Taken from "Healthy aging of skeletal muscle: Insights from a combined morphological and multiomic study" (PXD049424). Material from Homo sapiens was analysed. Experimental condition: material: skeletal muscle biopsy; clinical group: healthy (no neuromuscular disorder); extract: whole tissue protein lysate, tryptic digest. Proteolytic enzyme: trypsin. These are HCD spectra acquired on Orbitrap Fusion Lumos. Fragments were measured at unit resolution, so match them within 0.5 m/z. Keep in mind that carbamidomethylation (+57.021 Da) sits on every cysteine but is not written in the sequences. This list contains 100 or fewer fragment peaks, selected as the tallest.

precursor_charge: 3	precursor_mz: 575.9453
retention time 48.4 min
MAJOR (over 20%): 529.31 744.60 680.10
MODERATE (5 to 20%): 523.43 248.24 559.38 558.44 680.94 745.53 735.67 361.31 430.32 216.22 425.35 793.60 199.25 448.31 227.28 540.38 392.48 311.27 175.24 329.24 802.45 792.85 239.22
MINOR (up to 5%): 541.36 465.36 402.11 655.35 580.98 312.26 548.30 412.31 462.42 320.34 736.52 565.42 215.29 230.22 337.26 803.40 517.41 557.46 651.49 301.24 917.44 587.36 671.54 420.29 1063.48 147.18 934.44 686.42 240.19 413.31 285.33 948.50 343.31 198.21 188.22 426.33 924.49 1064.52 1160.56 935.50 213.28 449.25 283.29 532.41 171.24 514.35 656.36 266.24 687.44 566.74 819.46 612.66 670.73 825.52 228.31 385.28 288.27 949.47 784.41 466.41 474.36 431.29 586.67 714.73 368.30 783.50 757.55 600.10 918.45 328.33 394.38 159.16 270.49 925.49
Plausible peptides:
* [Formyl]-IPEGERVDFDDIHR: very likely
PTMs: formylation on the N-terminus
Monoisotopic mass: 1724.8118 Da
Precursor error: +1.3 ppm
Species: Homo sapiens
Stretches of unproven order: G4-V7, I12-H13
Fragment matches:
- 175.24: y1+
- 425.35: y3+
- 540.38: y4+
- 655.35: y5+
- 802.45: y6+
- 917.44: y7+
- 680.10: y11++
- 744.60: y12++
- 529.31: y13+++
- 239.22: b2+
- 924.49: b8+
- 735.67: y12-H2O++
- 426.33: y3+ M+1
- 656.36: y5+ M+1
- 803.40: y6+ M+1
- 918.45: y7+ M+1
- 925.49: b8+ M+1